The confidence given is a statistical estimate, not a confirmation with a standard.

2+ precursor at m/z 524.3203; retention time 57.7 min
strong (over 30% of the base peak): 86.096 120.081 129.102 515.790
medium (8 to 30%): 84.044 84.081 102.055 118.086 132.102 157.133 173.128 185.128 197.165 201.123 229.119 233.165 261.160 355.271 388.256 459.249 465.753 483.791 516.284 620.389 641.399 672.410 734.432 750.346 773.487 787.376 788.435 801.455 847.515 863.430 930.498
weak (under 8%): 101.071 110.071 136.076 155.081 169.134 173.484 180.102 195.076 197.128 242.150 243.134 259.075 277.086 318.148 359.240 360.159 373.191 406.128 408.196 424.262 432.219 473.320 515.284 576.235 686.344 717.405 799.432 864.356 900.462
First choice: SLINFGRKL
How sure: 0.99
Chemical formula: C48H82N14O12 | Error: +2.3 ppm | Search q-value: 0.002 | From protein: TBC1 domain family member 5 (TBC1D5, Q92609) | Residues: 460-468 | Observed mass: 1046.626 Da
Peak assignments:
ion	m/z
K-NH3 immonium	84.08
L/I immonium	86.10
F immonium	120.08
y1	132.10
a2	173.13
b2	201.12
y7 2+	424.26
y4	473.32
y5	620.39
y6-NH3	717.41
y6	734.43
b7	788.44
y7	847.52

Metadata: The material is from Homo sapiens. Sample conditions: run type: fraction series; strain: SK-N-MC expressing HLA-A*02:01; material: cells; health: Ewing sarcoma; treatment: interferon gamma; dose: 100 IU/mL; time: 24 h; extract: HLA class I peptides (bb7.2 immunoprecipitation); fraction: 4. No enzymatic digestion preceded the measurement of these peptides. Instrument and fragmentation method: Orbitrap Fusion, HCD.